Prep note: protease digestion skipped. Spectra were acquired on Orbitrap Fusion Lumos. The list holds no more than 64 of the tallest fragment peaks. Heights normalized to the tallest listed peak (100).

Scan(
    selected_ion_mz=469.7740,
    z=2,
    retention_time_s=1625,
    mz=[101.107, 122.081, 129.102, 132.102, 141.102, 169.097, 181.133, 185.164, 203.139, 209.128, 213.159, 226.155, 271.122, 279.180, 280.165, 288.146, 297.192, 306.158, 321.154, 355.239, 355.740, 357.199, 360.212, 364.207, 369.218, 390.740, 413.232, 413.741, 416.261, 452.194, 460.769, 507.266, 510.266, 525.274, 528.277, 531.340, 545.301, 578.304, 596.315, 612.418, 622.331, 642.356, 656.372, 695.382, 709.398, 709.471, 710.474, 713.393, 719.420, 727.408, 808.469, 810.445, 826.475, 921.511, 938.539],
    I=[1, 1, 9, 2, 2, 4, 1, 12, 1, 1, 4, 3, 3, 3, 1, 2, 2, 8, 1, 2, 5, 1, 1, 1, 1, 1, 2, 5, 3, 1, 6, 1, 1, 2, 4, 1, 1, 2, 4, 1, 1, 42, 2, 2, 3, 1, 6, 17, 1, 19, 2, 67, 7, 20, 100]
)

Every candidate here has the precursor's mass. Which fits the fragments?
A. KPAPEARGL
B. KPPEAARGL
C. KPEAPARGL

Candidate A.

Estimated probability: 99%
Fragment matches:
- 938.539: p
- 810.445: y8
- 642.356: y6
- 713.393: y7
- 460.769: p-H2O++
- 528.277: y5-NH3
- 226.155: b2
- 416.261: y4
- 279.180: b3-H2O
- 297.192: b3
- 695.382: y7-H2O
- 132.102: y1
- 357.199: y7++
- 545.301: y5
- 209.128: b2-NH3
- 101.107: a1
- 280.165: b3-NH3
- 622.331: internal-PAPEAR